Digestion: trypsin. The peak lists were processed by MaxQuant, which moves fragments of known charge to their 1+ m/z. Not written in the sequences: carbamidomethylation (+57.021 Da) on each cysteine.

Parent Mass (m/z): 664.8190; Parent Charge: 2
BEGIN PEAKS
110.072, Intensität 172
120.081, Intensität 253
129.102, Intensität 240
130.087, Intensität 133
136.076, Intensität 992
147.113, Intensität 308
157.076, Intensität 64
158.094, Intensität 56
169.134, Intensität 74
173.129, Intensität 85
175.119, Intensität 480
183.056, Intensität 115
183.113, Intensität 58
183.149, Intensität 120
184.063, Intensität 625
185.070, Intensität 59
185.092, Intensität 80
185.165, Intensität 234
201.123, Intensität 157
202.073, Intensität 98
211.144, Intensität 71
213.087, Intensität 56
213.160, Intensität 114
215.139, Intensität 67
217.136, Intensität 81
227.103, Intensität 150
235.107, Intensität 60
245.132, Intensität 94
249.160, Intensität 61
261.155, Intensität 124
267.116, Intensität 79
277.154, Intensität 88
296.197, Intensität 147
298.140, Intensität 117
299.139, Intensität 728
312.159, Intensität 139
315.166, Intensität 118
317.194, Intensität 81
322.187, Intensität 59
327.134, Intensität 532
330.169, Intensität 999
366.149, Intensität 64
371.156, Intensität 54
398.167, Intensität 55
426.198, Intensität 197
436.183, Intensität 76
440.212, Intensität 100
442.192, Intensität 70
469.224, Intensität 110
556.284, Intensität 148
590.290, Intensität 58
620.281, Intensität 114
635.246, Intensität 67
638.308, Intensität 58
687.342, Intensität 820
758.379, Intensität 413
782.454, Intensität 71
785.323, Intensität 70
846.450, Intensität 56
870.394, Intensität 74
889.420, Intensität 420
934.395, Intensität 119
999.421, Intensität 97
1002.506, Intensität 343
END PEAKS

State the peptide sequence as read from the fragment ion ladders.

The precursor has m/z 664.8190 and charge 2+, which gives a neutral mass of 1327.623 Da.

y-ion ladder, read starting at the C-terminus, from H2O plus a proton (19.018):
y1 175.119: +156.101 = R
y3 317.194: +142.075 = a gap consistent with A + A
y ion 590.290: +273.096 = a gap, perhaps C(+57.02) + L/I, or S + W
y ion 687.342: +97.052 = P
y ion 758.379: +71.037 = A
y ion 889.420: +131.041 = M
y ion 1002.506: +113.086 = L/I
MH+ - last y ion: 326.12 = a gap consistent with Y + Y

So far the sequence reads (326.12 Da)LMAP(273.096 Da)(142.075 Da)R, with masses in place of the unread parts. Mass does not tell L from I, so L stands for either.

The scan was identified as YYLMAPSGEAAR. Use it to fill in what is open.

326.12 = YY (calculated 326.127)
273.096 = SGE (calculated 273.096)
142.075 = AA (calculated 142.074)
Calculated mass 1327.623 Da; observed 1327.623 Da.

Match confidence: 99%
Matched peaks: {"136.08": "Imm-Y", "158.09": "y1-NH3", "175.12": "y1", "185.09": "internal-PS", "217.14": "internal-LM-CO", "245.13": "internal-LM", "249.16": "internal-YL-CO", "277.15": "internal-YL", "299.14": "a2", "317.19": "y3", "327.13": "b2", "371.16": "internal-PSGE", "442.19": "internal-PSGEA", "590.29": "y6", "687.34": "y7", "758.38": "y8", "889.42": "y9", "1002.51": "y10"}